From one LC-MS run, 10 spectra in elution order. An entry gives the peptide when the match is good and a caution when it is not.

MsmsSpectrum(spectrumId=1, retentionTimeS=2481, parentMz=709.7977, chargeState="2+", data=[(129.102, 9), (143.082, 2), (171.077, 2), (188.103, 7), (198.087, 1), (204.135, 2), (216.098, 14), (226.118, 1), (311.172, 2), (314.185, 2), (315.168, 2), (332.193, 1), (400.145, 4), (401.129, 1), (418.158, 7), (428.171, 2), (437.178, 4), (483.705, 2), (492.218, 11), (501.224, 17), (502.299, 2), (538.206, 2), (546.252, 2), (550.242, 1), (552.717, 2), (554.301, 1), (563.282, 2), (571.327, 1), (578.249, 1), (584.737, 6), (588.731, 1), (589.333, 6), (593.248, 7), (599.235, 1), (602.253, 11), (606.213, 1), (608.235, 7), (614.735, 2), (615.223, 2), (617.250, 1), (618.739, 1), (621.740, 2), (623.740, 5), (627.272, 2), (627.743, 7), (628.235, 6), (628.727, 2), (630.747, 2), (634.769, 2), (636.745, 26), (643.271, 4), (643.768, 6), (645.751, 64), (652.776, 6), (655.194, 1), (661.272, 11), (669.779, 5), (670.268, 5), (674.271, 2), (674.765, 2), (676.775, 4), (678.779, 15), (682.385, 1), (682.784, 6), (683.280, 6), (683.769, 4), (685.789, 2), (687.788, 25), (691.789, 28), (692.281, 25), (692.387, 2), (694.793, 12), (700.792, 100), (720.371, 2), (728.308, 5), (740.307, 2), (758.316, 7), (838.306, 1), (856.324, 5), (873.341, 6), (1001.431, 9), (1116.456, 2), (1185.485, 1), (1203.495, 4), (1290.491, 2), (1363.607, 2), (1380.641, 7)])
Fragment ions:
ion	m/z
y1-H2O	129.102
a2	188.103
b2-H2O	198.087
y2	204.135
b2	216.098
y3-H2O	314.185
y3-NH3	315.168
y3	332.193
b4-H2O	400.145
b4-NH3	401.129
b4	418.158
y8-H2O^2	428.171
y8^2	437.178
y9-H2O^2	492.218
y9^2	501.224
y5	502.299
b5	546.252
y6-H2O	571.327
y6	589.333
y11-H2O^2	593.248
b11-H2O^2	599.235
y11^2	602.253
b11^2	608.235
b12-H2O^2	627.743
b12-NH3^2	628.235
b12^2	636.745
y12-H2O^2	643.768
y12^2	652.776
parent-H2O^2	700.792
y7	720.371
y8-NH3	856.324
y8	873.341
y9	1001.431
y10	1116.456
y11-H2O	1185.485
y11	1203.495
Rank 1: NTSDKDMSGLQGK and a calcium ion in place of two protons (+37.947 Da), position not fixed by the fragments (prob. 90%)
Protein's organism: Escherichia coli | Measured neutral mass: 1417.581 Da

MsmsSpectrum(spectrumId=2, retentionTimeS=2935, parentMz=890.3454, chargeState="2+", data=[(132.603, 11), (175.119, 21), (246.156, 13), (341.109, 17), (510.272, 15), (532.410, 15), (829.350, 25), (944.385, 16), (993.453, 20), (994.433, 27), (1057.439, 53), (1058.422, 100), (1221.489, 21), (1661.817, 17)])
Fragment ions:
ion	m/z
y1	175.119
y2	246.156
b4-NH3	341.109
y4	510.272
y7	829.350
y8	944.385
y10	1058.422
y11	1221.489
Rank 1: GNGENSYGGN(deam)GDM(ox)TYAR (prob. 90%)
Bonds covered: 7 of 16 | Protein's organism: Escherichia coli | Measured neutral mass: 1778.676 Da

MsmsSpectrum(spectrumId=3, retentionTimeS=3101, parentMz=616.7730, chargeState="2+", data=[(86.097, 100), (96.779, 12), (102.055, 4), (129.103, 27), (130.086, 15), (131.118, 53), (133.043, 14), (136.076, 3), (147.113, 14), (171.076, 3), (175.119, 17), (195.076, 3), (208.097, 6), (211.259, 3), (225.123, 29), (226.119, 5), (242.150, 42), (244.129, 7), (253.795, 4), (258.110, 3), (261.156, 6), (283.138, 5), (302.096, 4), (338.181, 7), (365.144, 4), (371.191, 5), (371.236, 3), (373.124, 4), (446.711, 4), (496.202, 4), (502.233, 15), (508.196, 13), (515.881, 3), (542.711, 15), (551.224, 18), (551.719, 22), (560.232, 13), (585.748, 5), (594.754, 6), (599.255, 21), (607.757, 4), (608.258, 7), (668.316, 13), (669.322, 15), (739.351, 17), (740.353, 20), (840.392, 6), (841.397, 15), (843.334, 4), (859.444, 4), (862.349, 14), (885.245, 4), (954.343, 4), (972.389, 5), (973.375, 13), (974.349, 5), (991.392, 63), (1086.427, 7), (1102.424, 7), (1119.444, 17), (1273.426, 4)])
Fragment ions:
ion	m/z
Imm-L/I	86.097
Imm-E	102.055
y1-H2O	129.103
y1-NH3	130.086
y1	147.113
b2-NH3	225.123
b2	242.150
y2-NH3	244.129
internal QE	258.110
y2	261.156
b3	371.191
y8^2	496.202
b4	508.196
y9-H2O^2	551.224
y9-NH3^2	551.719
y9^2	560.232
parent-H2O^2	607.757
parent-NH3^2	608.258
y7	862.349
b8	972.389
y8-H2O	973.375
y8	991.392
b9	1086.427
y9-NH3	1102.424
y9	1119.444
Rank 1: LQEDESFTNK plus a sodium ion in place of a proton (+21.982 Da), site not determined (prob. 90%)
Protein's organism: Escherichia coli | Measured neutral mass: 1231.531 Da

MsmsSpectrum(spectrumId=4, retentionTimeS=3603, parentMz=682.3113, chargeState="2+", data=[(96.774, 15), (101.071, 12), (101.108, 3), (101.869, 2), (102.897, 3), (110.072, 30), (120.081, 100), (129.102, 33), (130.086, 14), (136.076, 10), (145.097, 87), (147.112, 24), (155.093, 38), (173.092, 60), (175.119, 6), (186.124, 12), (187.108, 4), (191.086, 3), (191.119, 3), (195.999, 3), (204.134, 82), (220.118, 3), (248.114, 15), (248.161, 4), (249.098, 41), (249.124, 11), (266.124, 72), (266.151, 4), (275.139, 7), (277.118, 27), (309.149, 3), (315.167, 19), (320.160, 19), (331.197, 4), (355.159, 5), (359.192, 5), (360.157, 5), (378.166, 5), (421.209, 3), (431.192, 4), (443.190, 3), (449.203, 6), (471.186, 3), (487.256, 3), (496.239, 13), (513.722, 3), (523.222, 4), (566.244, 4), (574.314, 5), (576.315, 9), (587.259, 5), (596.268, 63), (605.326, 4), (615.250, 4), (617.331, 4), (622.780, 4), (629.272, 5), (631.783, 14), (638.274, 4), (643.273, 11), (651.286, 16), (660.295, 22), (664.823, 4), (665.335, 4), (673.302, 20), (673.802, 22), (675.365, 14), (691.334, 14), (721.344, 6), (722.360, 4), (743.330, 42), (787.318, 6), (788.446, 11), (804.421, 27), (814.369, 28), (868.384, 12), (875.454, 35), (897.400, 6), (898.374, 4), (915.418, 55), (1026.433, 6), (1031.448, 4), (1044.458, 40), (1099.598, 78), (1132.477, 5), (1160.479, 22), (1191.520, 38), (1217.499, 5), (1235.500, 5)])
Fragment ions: none made
Rank 1: no peptide assigned
Measured neutral mass: 1362.608 Da

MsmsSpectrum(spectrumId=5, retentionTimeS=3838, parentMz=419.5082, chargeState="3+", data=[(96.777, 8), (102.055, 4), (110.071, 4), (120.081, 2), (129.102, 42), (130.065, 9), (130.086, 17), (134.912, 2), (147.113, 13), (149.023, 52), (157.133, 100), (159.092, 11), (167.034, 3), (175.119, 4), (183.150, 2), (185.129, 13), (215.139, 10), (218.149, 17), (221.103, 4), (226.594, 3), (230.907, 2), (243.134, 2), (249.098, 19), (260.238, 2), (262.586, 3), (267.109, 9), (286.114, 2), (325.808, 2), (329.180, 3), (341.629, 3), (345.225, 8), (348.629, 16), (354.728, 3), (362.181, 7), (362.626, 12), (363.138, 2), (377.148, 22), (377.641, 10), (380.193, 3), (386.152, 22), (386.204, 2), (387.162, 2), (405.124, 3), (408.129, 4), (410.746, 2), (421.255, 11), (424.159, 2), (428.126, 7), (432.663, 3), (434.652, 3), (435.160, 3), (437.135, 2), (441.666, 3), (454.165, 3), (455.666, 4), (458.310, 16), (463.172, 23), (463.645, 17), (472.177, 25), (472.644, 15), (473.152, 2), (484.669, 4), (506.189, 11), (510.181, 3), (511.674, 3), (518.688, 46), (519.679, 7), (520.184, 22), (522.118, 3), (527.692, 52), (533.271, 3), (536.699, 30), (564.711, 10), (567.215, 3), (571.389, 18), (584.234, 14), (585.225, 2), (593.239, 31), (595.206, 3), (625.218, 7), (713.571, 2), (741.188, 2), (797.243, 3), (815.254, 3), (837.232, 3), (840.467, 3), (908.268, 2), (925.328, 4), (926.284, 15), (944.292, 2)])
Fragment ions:
ion	m/z
Imm-E	102.055
y1-H2O	129.102
y1-NH3	130.086
y1	147.113
a2	157.133
Imm-W	159.092
b2	185.129
y2	218.149
y3-H2O	329.180
y8-H2O^2	463.172
y8^2	472.177
y9-H2O^2	527.692
y4	533.271
y9^2	536.699
y10-H2O^2	584.234
y10^2	593.239
b6	595.206
y8-H2O	925.328
Rank 1: ALEGDAEWEAK, carrying a calcium ion in place of two protons (+37.947 Da) at an undetermined site (prob. 90%)
Measured neutral mass: 1255.503 Da

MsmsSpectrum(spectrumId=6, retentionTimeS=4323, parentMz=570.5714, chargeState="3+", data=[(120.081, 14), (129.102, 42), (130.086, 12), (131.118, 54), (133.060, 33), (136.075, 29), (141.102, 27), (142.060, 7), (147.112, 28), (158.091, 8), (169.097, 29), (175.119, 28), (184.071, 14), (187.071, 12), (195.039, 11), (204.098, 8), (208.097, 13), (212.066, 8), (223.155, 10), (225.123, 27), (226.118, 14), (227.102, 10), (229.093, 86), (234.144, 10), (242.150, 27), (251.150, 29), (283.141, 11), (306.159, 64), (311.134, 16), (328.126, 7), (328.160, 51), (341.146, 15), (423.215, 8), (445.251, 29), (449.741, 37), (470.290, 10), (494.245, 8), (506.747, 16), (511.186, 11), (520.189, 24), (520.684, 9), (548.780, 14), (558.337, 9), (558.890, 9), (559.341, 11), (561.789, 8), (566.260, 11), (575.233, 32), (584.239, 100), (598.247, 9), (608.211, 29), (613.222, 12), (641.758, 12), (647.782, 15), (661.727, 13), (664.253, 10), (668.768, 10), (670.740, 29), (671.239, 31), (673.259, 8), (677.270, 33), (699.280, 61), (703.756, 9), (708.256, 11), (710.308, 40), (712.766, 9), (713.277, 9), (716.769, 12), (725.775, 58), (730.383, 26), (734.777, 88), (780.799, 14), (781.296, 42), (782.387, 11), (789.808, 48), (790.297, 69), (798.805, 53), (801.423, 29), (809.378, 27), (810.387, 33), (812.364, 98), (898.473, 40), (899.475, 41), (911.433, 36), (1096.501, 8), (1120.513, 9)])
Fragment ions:
ion	m/z
y1-H2O	129.102
y1-NH3	130.086
Imm-Y	136.075
y1	147.112
b2-NH3	225.123
y2	234.144
b2	242.150
y5	566.260
y10-H2O^2	575.233
y10^2	584.239
y11^2	641.758
y12-NH3^2	668.768
y12^2	677.270
y13-H2O^2	725.775
y13^2	734.777
y14-H2O^2	789.808
y14-NH3^2	790.297
y14^2	798.805
Rank 1: IQDADYATEVSNMSK, carrying a calcium ion in place of two protons (+37.947 Da) at an undetermined site (prob. 90%)
Protein's organism: Escherichia coli | Measured neutral mass: 1708.692 Da

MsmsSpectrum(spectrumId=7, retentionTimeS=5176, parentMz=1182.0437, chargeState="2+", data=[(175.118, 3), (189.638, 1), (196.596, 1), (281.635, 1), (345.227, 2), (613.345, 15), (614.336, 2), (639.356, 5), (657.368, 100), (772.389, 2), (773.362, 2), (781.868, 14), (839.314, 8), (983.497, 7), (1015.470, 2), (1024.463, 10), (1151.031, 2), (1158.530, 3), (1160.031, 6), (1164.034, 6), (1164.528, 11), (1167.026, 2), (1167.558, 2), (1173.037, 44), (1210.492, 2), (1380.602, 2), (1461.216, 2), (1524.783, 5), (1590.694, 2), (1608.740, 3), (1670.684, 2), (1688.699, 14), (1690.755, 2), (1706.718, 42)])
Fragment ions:
ion	m/z
y1	175.118
y3	345.227
y6-H2O	639.356
y6	657.368
y7	772.389
b7	839.314
y9	983.497
parent-H2O^2	1173.037
b11	1210.492
b13	1380.602
y15	1524.783
b16-H2O	1688.699
b16	1706.718
Rank 1: SLDELQDGSQVAVPNDPTNLGR + a calcium ion in place of two protons (+37.947 Da) (site open) (prob. 40%); alternatively another sequence or form (prob. 60%)
Measured neutral mass: 2362.073 Da

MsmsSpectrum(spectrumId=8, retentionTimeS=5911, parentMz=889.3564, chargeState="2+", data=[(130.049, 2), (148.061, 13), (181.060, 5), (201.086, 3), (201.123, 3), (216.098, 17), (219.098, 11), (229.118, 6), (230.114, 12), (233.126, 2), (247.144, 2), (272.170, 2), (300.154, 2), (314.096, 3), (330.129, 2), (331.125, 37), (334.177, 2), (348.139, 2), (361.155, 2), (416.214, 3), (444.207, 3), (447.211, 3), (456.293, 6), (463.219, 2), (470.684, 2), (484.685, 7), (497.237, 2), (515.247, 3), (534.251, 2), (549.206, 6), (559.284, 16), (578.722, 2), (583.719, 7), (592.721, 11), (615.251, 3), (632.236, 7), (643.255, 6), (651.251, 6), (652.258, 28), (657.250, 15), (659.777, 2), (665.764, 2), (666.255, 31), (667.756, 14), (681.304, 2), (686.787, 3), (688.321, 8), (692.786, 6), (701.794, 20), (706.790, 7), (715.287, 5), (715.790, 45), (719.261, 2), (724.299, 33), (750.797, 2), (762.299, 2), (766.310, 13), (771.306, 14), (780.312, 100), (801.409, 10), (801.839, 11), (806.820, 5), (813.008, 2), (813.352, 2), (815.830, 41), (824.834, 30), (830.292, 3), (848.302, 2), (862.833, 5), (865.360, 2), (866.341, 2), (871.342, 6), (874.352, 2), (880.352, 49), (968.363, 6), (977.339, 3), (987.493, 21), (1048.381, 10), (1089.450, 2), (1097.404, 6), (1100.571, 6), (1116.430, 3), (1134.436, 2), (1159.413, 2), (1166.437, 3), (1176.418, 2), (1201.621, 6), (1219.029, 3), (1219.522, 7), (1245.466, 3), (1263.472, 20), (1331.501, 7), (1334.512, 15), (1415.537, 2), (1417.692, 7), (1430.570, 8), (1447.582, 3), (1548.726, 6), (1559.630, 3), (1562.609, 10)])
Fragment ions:
ion	m/z
y1-H2O	130.049
y1	148.061
y2-H2O	201.086
b2	216.098
y2	219.098
internal DLA	300.154
b3-NH3	314.096
y3-H2O	330.129
b3	331.125
internal SFV	334.177
y3	348.139
a4	416.214
b4	444.207
y4	447.211
internal SFVE	463.219
b5-H2O	497.237
b5	515.247
y6	681.304
y7-H2O	830.292
y7	848.302
parent-H2O^2	880.352
y8	977.339
y9	1048.381
b10	1097.404
y10-NH3	1159.413
b11-H2O	1166.437
y10	1176.418
y11-H2O	1245.466
y11	1263.472
b12	1331.501
y12	1334.512
b13	1430.570
y13	1447.582
b14	1559.630
y14	1562.609
Rank 1: SQDLASQAEESFVEAE plus a calcium ion in place of two protons (+37.947 Da), site not determined (prob. 90%)
Protein's organism: Escherichia coli | Measured neutral mass: 1776.698 Da

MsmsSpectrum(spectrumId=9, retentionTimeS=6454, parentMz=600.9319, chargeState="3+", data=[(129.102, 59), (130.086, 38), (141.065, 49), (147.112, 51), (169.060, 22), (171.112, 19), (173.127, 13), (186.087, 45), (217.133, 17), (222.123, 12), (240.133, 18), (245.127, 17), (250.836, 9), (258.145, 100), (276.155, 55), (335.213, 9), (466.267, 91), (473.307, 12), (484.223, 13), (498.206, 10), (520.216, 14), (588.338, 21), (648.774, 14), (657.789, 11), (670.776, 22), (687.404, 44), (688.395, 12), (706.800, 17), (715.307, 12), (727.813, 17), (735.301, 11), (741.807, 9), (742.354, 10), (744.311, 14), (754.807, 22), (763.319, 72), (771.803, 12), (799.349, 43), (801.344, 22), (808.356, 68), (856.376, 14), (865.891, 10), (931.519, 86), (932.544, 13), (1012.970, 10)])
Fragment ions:
ion	m/z
y1-H2O	129.102
y1-NH3	130.086
y1	147.112
b2-NH3	169.060
b2	186.087
a3	245.127
y2-H2O	258.145
y2	276.155
y11-H2O^2	648.774
y11^2	657.789
y12-NH3^2	706.800
y12^2	715.307
y14-H2O^2	799.349
b8-NH3	801.344
y14^2	808.356
y15-H2O^2	856.376
Rank 1: ANSVDTVMGPLTWDEK and a calcium ion in place of two protons (+37.947 Da), position not fixed by the fragments (prob. 40%); alternatively another sequence or form (prob. 60%)
Measured neutral mass: 1799.774 Da

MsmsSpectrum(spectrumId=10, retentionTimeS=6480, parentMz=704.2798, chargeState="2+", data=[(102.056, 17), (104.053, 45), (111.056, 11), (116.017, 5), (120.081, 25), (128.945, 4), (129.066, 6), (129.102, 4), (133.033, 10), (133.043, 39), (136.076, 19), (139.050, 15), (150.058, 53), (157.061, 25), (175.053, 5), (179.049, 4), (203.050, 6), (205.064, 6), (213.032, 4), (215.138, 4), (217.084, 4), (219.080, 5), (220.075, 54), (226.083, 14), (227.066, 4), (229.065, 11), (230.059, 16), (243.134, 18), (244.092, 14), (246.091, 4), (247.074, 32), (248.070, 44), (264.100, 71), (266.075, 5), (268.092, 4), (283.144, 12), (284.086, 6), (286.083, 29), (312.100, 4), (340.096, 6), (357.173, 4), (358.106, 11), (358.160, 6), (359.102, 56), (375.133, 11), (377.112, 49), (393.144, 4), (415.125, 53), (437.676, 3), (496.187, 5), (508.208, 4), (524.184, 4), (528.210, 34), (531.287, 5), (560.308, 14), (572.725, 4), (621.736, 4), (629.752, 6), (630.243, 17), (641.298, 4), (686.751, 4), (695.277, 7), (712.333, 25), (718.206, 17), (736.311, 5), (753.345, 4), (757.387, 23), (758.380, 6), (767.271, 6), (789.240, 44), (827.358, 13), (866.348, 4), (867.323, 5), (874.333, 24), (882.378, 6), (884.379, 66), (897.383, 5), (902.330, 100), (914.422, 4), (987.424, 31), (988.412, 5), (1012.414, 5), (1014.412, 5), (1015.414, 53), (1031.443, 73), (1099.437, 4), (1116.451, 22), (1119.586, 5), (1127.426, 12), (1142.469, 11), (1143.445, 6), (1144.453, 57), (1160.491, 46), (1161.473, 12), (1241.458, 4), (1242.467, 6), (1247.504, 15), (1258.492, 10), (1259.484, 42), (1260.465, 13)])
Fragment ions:
ion	m/z
Imm-E	102.056
Imm-M	104.053
Imm-F	120.081
a1	133.043
y1	150.058
internal SE	217.084
a2	220.075
b2-H2O	230.059
internal GDA	244.092
y2-H2O	246.091
y2-NH3	247.074
b2	248.070
y2	264.100
internal E(na)N	266.075
b3-H2O	359.102
b3	377.112
y3	415.125
a4	496.187
b4	524.184
y4	528.210
y5	641.298
parent-H2O^2	695.277
y6	712.333
b7	767.271
y7	827.358
y8	884.379
y9-NH3	1014.412
y9	1031.443
y10-H2O	1142.469
y10-NH3	1143.445
b10	1144.453
y10	1160.491
b11-NH3	1241.458
b11-NH3 isotope	1242.467
y11	1247.504
b11	1258.492
Rank 1: C(cam)SEFGDAIIENM + a sodium ion in place of a proton (+21.982 Da) (site open) (prob. 90%)
Protein's organism: Escherichia coli | Measured neutral mass: 1406.545 Da

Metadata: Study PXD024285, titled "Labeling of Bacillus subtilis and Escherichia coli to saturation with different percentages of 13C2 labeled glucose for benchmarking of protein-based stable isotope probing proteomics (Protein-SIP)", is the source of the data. Species listed for the study: Escherichia coli and Bacillus subtilis subsp. subtilis 6051-HGW. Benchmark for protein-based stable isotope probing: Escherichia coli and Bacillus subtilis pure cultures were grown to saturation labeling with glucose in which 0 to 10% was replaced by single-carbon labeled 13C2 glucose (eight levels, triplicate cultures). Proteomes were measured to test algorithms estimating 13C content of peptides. Protease used: trypsin. Recorded with HCD fragmentation (instrument: Q Exactive Plus).